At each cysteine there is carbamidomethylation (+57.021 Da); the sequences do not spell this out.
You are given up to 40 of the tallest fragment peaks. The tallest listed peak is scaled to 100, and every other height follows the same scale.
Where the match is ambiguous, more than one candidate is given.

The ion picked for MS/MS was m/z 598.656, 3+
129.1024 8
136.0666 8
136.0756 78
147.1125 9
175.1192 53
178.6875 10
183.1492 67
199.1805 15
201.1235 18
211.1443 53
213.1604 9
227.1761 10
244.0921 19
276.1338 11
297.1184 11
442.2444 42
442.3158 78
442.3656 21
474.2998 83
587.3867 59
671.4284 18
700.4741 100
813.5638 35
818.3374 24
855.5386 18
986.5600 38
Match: FQGQQNDYILLSLVR
Confidence in the match: very high
Backbone bonds with an ion: 7 of 14 | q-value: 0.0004 | Protein match: RNA helicase aquarius (AQR, O60306) | Location: 1263-1277 | Taxon: Homo sapiens | Order taken from the database: F1-Q2, G3-D7, S12-V14
Peak annotations:
* 136.0756 = Imm-Y
* 175.1192 = y1
* 199.1805 = IL-CO internal
* 201.1235 = LS internal
* 213.1604 = LV internal
* 227.1761 = IL internal
* 276.1338 = b2
* 474.2998 = y4
* 587.3867 = y5
* 700.4741 = y6
* 813.5638 = y7
* 818.3374 = b7

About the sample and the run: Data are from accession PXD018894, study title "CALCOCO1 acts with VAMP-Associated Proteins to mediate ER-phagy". Source organism: Homo sapiens. Conditions of this sample: strain: Flp-In T-REx HEK293; material: cell lysate; genotype: stable expression of EGFP-CALCOCO1; treatment: bait: EGFP-CALCOCO1; extract: GFP immunoprecipitate. Proteolysis was carried out with trypsin. The mass spectrometer used was Q Exactive, with HCD as the fragmentation method.